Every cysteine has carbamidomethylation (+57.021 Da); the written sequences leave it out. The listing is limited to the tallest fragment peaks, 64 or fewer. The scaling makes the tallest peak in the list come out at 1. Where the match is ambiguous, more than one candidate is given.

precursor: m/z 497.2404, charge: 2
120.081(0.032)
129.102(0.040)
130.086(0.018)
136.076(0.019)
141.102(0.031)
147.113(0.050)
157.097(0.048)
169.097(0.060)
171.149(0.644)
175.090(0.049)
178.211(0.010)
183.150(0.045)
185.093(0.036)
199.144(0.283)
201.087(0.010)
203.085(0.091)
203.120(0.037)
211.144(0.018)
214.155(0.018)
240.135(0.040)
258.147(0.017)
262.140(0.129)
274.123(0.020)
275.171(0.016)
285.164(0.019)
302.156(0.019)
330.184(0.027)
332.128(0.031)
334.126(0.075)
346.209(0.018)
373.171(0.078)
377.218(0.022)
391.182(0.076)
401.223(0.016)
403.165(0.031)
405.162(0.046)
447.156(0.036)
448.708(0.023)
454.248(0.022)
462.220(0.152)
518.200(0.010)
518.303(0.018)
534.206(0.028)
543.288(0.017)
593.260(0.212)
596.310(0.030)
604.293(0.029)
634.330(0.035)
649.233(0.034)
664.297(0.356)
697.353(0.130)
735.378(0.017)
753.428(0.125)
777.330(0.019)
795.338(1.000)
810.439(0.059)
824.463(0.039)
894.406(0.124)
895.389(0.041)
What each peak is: y1 at 147.113 | y2 at 262.140 | y3 at 391.182 | y4 at 462.220 | y5 at 593.260 | y6 at 664.297 | y7 at 795.338 | y8 at 894.406 | b2 at 199.144 | b3 at 330.184 | b4 at 401.223 | y1-18 at 129.102 | y1-17 at 130.086 | y3-18 at 373.171 | y7-18 at 777.330 | a2 at 171.149 | internal-MA-28 at 175.090 | internal-AE at 201.087 | internal-MA at 203.085 | internal-AMA at 274.123 | internal-VMA at 302.156 | internal-MAE at 332.128 | internal-MAM at 334.126 | internal-AMAE at 403.165 | internal-MAMA at 405.162 | internal-MAED at 447.156
Ranked matches:
  VVMAMAEDK 99%
PTMs: none
Formula: C41H72N10O14S2
Calculated mass: 992.4671 Da
Precursor error: -0.8 ppm
Backbone bonds with an ion: 8 of 8
From protein: Dipeptidyl peptidase 3 (LOC113495042, A0A7E5VMK3)
Residues the ladder does not order: none

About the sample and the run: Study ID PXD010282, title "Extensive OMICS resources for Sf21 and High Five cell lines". The study's record names Spodoptera frugiperda and Trichoplusia ni. Experimental condition: strain: High Five; material: cells; extract: tryptic peptides, high pH reversed-phase prefractionated; method: MaxQuant Andromeda peak list, HCD FTMS. Digest: trypsin. Fragment m/z values are singly charged equivalents where a charge could be assigned, and as recorded otherwise.